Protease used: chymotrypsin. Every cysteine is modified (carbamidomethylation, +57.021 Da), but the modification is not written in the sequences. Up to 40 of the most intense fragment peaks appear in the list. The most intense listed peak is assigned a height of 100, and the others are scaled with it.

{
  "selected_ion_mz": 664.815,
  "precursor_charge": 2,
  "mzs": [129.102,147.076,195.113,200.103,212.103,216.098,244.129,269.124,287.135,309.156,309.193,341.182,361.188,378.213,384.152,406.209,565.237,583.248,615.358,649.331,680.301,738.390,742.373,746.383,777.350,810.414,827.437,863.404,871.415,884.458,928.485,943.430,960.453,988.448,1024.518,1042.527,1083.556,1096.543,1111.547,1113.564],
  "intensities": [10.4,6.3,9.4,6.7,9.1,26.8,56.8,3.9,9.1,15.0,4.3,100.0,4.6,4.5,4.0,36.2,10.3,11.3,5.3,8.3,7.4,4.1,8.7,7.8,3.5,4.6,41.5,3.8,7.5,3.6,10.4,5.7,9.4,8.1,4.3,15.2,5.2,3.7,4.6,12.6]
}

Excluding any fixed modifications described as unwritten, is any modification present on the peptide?
Modifications to report: none.

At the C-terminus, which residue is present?
Glutamine (Q)

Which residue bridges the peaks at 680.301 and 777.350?
The spacing comes out at 97.049. That corresponds to proline (P), residue mass 97.053.

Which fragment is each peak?
y1 147.076 | internal PP 195.113 | b3 212.103 | y2 244.129 | internal PPN 309.156 | y3 341.182 | internal PPPN 406.209 | b8-H2O 565.237 | b8 583.248 | y6 649.331 | b9 680.301 | y7 746.383 | b10 777.350 | a12 960.453 | b12 988.448

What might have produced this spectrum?
1. GPGADGGAPPPNPPQ [very strong]

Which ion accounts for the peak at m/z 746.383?
m/z 746.383 is labelled y7, which refers to the last 7 residues (PPPNPPQ), charge 1+.

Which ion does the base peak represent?
Assignment for m/z 341.182: y3, i.e. the last 3 residues (PPQ), charge 1+.